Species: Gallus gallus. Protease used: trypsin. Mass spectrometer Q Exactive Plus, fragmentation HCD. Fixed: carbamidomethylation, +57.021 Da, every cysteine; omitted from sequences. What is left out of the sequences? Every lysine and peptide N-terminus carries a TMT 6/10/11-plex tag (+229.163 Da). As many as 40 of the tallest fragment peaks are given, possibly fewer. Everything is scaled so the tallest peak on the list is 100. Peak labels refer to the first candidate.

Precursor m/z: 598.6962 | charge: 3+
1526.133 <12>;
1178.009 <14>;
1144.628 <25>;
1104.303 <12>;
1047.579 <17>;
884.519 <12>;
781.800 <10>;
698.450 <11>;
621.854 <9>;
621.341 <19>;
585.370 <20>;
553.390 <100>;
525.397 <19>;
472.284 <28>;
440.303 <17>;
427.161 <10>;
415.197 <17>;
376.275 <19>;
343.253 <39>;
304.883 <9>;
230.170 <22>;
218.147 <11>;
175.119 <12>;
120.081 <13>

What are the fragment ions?
175.119 y1
472.284 y4
585.370 y5
698.450 y6
884.519 y8
1047.579 y9
1144.628 y10
621.341 y11++
343.253 b1
440.303 b2
553.390 b3
525.397 a3
415.197 internal-PPYG
230.170 tag ion

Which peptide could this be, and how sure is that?
IPIPPYGELLTVPR (99%)